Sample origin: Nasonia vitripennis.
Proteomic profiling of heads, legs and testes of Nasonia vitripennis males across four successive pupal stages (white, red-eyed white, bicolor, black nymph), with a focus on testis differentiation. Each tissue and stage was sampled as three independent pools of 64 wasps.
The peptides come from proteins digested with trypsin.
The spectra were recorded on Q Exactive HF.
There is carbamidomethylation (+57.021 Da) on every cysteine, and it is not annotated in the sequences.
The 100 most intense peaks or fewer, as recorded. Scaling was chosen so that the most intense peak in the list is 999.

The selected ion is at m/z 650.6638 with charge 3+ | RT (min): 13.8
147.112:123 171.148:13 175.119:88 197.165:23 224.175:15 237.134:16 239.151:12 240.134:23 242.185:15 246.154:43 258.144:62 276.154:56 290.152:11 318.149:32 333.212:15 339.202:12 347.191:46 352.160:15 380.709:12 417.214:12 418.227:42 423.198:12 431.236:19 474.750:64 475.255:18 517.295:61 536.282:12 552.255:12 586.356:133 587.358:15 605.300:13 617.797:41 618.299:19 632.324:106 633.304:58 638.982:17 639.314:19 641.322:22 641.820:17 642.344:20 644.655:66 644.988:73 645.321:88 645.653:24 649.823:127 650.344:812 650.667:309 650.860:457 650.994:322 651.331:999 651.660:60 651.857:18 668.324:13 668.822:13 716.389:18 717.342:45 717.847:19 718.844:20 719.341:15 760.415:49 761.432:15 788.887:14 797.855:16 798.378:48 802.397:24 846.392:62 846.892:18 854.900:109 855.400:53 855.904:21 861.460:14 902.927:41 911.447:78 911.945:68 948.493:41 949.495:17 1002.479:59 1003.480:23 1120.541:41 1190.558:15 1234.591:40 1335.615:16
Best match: KLNGTTTNGDSTKDVAAEK
Est. probability: 0.99
Chemical formula: C79H136N24O33
Theoretical neutral mass: 1948.9702 Da
Mass error: -0.3 ppm
Matched intensity: 33%
Bond coverage: 15 of 18
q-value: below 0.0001
Protein: Enolase-phosphatase E1 (A0A7M7Q3N3)
Residues: 573-591
Observed mass: 1948.970 Da
Stretches of unproven order: N3-T5, G9-D10
Marked peaks: 147.112 y1, 224.175 b2-H2O, 242.185 b2, 258.144 y2-H2O, 276.154 y2, 339.202 b3-NH3, 347.191 y3, 380.709 y7^2, 418.227 y4, 431.236 y8^2, 474.750 y9^2, 475.255 y9^2+i, 517.295 y5, 552.255 y11-NH3^2, 617.797 y12^2, 618.299 y12^2+i, 632.324 y6, 644.655 parent-H2O^3, 644.988 parent-H2O^3+i, 645.321 parent-H2O^3+2i, 645.653 parent-H2O^3+3i, 668.324 y13^2, 668.822 y13^2+i, 716.389 b7, 717.342 b14^2, 717.847 b14^2+i, 718.844 y14^2, 719.341 y14^2+i, 760.415 y7, 802.397 b16^2, 846.392 y17-NH3^2, 846.892 y17-NH3^2+i, 854.900 y17^2, 855.400 y17^2+i, 855.904 y17^2+2i, 861.460 y8, 902.927 y18-NH3^2, 911.447 y18^2, 911.945 y18^2+i, 948.493 y9, 949.495 y9+i, 1002.479 b10, 1003.480 b10+i, 1120.541 y11, 1190.558 b12, 1234.591 y12